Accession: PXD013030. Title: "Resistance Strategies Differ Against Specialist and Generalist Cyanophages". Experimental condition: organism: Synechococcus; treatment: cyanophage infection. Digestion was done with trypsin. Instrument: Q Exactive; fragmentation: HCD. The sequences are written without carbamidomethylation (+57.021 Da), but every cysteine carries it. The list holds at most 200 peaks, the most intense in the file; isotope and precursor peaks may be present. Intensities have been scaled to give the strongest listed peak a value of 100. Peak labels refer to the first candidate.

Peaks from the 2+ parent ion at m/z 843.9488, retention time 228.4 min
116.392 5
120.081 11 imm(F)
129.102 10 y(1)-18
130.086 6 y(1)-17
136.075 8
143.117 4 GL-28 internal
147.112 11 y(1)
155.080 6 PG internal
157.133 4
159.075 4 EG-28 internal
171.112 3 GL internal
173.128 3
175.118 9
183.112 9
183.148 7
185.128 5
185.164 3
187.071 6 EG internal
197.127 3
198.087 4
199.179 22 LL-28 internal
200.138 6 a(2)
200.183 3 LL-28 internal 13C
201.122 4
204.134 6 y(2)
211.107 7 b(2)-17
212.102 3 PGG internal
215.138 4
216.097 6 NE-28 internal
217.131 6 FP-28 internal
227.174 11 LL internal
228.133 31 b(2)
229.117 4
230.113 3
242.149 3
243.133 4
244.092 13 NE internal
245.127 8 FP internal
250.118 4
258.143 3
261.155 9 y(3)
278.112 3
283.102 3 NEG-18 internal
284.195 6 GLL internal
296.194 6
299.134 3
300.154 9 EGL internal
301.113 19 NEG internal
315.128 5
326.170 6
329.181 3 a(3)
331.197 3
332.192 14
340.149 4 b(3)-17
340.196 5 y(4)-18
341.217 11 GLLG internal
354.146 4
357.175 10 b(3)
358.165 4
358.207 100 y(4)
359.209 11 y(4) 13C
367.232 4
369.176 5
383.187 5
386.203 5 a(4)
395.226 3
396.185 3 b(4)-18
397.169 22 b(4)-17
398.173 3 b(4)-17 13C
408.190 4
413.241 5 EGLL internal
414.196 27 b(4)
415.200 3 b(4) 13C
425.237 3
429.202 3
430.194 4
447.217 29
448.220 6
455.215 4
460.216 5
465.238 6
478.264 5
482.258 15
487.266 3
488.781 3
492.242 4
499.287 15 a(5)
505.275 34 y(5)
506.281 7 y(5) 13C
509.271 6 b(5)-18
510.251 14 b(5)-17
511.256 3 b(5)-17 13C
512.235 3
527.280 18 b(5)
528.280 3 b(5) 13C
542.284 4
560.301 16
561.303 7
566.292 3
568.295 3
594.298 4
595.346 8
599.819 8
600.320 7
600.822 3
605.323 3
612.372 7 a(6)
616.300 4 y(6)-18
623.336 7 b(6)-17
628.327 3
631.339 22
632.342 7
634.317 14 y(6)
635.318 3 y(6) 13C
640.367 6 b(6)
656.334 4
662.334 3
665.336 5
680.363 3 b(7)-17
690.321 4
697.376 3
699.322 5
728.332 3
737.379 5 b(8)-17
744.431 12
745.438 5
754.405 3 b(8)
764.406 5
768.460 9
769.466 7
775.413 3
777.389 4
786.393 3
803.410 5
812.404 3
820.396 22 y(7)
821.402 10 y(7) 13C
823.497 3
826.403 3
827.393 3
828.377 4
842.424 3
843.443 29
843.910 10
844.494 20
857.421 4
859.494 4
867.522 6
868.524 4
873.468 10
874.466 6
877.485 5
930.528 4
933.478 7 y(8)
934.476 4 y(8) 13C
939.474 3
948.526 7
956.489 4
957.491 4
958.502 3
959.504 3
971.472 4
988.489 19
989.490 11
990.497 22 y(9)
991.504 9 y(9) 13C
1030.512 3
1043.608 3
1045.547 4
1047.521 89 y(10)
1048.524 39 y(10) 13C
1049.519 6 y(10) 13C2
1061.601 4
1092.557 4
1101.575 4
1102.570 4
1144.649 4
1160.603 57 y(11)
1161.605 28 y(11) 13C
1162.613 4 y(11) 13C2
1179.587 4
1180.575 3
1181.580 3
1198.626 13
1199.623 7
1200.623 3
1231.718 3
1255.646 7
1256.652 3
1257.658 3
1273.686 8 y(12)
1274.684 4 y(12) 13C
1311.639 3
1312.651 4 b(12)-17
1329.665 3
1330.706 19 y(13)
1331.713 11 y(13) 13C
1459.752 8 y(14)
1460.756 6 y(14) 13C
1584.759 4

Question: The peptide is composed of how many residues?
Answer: It has 16 residues.

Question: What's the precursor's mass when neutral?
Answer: It comes to 1685.883 Da, via (m/z − 1.00728) × 2.

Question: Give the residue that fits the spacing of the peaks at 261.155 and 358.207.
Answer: The match is proline (P): gap 97.052, residue mass 97.053.

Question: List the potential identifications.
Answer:
  LNEGLLGGLWEFPGGK, 0.98

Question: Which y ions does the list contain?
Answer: y1, y2, y3, y4, y5, y6, y7, y8, y9, y10, y11, y12, y13 and y14.

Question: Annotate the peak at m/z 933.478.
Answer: Assignment for m/z 933.478: y(8), i.e. the last 8 residues (LWEFPGGK), charge 1+.

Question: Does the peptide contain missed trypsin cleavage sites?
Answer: Count: 0.